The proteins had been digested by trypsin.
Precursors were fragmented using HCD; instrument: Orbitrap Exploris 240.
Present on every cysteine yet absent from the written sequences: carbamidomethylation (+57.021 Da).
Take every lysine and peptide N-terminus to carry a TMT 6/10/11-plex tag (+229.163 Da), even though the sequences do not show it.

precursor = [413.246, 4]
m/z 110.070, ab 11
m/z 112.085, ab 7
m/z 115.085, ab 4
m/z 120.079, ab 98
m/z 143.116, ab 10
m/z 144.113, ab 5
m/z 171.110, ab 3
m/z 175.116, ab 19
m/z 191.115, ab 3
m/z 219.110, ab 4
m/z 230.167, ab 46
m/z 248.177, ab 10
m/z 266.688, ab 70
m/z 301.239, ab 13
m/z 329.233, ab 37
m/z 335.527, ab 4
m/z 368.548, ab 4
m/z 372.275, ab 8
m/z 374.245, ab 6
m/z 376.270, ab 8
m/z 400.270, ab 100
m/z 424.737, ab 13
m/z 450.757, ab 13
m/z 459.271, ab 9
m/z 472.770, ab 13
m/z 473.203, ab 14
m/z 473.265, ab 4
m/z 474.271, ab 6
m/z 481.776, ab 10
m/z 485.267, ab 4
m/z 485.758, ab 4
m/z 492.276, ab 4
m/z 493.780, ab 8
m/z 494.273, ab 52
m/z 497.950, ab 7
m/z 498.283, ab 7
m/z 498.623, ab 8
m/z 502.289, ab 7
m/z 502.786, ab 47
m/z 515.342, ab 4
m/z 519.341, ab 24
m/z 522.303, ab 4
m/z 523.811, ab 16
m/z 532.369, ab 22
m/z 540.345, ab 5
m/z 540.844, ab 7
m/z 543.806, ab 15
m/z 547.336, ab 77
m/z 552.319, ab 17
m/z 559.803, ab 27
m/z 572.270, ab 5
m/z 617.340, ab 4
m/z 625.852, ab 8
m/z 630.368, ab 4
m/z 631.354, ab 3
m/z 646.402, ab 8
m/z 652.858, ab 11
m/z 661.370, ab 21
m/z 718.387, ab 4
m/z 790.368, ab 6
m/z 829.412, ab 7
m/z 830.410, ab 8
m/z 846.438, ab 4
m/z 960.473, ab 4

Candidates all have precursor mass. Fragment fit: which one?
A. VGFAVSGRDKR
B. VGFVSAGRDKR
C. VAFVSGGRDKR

Select C (VAFVSGGRDKR). Count the b and y ions that match: 8 for A, 7 for B and 16 for C.

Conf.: 0.99
Annotated peaks:
* 112.09 = immonium R-NH3
* 120.08 = immonium F
* 175.12 = y1
* 191.12 = internal AF-CO
* 219.11 = internal AF
* 230.17 = cleaved tag
* 266.69 = y2^2
* 301.24 = a1
* 329.23 = b1
* 335.53 = y7^3
* 368.55 = y8^3
* 372.28 = a2
* 400.27 = b2
* 450.76 = y6-NH3^2
* 459.27 = y6^2
* 493.78 = b8-NH3^2
* 494.27 = y7-NH3^2
* 502.29 = b8^2
* 502.79 = y7^2
* 515.34 = y2-NH3
* 519.34 = a3
* 532.37 = y2
* 543.81 = y8-NH3^2
* 547.34 = b3
* 552.32 = y8^2
* 559.80 = b9^2
* 617.34 = y9-NH3^2
* 625.85 = y9^2
* 630.37 = y3-NH3
* 646.40 = b4
* 652.86 = y10-NH3^2
* 661.37 = y10^2